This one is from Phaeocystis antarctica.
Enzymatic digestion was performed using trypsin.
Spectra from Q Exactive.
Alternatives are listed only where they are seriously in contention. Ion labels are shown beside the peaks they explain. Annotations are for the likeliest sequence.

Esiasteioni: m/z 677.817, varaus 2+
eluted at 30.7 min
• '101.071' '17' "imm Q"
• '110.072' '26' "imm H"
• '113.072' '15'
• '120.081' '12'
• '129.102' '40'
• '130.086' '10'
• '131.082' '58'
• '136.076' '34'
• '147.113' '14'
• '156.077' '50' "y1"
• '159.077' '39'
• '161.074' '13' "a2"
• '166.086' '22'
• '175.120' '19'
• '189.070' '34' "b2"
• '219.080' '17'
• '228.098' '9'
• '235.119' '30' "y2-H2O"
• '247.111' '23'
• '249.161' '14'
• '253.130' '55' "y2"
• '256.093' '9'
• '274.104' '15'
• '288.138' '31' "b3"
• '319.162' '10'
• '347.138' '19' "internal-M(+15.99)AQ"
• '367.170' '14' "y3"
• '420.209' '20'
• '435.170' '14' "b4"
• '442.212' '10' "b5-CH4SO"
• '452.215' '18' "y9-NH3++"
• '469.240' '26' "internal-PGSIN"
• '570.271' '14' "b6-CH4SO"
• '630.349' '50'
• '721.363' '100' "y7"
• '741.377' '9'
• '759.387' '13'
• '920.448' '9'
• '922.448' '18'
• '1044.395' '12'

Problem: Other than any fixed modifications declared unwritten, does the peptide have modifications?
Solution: Reportable modification: yes; oxidation on M4.

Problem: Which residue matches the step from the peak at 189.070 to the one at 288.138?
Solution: A gap of 99.068 fits valine (V), residue mass 99.068.

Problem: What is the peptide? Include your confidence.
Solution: GMVM(+15.99)AQPGSINPH
Est. probability: 0.95
Other possibilities: none
Probably co-isolated: SADGTYEPLTGDK (2+), giving y1 147.11, b2 159.08, b3 274.10, y3 319.16, y4 420.21, y6 630.35, y7 759.39, y8 922.45